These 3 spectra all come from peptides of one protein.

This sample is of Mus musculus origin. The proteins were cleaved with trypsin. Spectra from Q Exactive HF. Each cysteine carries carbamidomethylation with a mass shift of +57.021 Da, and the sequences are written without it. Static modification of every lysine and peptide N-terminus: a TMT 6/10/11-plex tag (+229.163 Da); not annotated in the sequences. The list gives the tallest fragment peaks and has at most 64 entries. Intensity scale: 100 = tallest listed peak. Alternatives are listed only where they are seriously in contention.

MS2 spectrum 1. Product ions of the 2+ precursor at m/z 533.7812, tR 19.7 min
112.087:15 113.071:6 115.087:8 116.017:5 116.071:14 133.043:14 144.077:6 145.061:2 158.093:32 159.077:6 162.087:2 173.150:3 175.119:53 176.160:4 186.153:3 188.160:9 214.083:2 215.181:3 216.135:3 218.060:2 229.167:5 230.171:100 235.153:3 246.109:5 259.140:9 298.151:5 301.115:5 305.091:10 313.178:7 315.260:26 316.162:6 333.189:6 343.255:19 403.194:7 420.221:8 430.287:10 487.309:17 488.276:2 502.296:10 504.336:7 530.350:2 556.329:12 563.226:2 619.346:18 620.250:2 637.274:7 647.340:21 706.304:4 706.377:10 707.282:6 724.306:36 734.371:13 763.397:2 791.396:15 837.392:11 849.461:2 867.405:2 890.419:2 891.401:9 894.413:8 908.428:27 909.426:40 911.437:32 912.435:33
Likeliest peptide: ISGCSGTR
P(correct): 0.99
Not ruled out: none close
Marked peaks:
112.087 → imm. R-NH3
133.043 → imm. C(cam)
158.093 → y1-NH3
175.119 → y1
230.171 → intact tag
246.109 → int SGT
259.140 → y2-NH3
305.091 → int SGC
315.260 → a1
316.162 → y3-NH3
333.189 → y3
343.255 → b1
403.194 → y4-NH3
420.221 → y4
430.287 → b2
487.309 → b3
563.226 → y5-NH3
619.346 → a4
620.250 → y6-NH3
637.274 → y6
647.340 → b4
706.377 → a5
707.282 → y7-NH3
724.306 → y7
734.371 → b5
763.397 → a6
791.396 → b6

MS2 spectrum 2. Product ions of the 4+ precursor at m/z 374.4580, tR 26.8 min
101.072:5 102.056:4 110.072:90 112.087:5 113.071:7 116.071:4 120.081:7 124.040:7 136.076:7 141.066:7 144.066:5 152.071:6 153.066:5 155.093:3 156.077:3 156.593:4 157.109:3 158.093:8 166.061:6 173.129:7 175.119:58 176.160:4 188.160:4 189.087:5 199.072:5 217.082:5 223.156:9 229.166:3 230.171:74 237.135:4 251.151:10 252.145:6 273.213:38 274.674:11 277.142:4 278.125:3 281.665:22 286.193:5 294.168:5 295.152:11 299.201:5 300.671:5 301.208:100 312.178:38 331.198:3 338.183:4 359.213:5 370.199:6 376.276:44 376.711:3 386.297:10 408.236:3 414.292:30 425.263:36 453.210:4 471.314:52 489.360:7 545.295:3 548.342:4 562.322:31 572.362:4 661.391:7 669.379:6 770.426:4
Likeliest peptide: ALGM[+15.9949]DTVHIHR
P(correct): 0.99
Not ruled out: none close
Marked peaks:
110.072 → imm. H
112.087 → imm. R-NH3
156.593 → y2++
157.109 → y1-H2O
158.093 → y1-NH3
175.119 → y1
189.087 → int DT-CO
199.072 → int DT-H2O
217.082 → int DT
223.156 → int HI-CO
230.171 → intact tag
237.135 → int VH
251.151 → int HI
273.213 → a1
281.665 → y4++
294.168 → y2-H2O
295.152 → y2-NH3
301.208 → b1
312.178 → y2
331.198 → y5++
338.183 → int TVH
370.199 → precursor-NH3++++
386.297 → a2
408.236 → y3-NH3
414.292 → b2
425.263 → y3
453.210 → int DTVH
471.314 → b3
545.295 → y4-NH3
562.322 → y4
661.391 → y5
669.379 → b5-CH4SO
770.426 → b6-CH4SO

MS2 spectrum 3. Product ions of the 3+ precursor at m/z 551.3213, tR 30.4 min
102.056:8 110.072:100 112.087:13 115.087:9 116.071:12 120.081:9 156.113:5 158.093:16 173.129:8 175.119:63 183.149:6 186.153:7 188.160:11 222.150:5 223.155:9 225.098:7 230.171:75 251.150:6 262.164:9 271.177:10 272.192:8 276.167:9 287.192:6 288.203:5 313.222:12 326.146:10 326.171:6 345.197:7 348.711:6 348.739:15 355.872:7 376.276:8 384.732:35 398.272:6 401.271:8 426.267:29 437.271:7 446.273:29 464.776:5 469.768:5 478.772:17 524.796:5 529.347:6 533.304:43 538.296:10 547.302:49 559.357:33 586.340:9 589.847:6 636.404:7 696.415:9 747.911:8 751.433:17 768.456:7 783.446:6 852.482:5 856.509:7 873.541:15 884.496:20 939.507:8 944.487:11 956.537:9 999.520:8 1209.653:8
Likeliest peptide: GRPLDTSHIASIR
P(correct): 0.99
Not ruled out: none close
Marked peaks:
110.072 → imm. H
112.087 → imm. R-NH3
158.093 → y1-NH3
175.119 → y1
222.150 → b2++
223.155 → int HI-CO
225.098 → int SH
230.171 → intact tag
251.150 → int HI
262.164 → b3-NH3++
271.177 → y2-NH3
287.192 → b1
288.203 → y2
326.146 → int TSH
326.171 → int PLD
348.711 → y6++
384.732 → b5++
426.267 → b2-NH3
446.273 → y4
469.768 → b7-H2O++
478.772 → b7++
538.296 → b8-H2O++
547.302 → b8++
559.357 → y5
636.404 → b4-NH3
696.415 → y6
751.433 → b5-NH3
768.456 → b5
783.446 → y7
852.482 → b6-NH3
884.496 → y8
939.507 → b7-NH3
956.537 → b7
999.520 → y9
1209.653 → y11

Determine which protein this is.
5-oxoprolinase (Oplah, Q8K010).

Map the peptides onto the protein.
GRPLDTSHIASIR (66-78), ALGMDTVHIHR (502-512), ISGCSGTR (907-914).

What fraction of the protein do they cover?
That is 32 of 1288 residues, so 2%.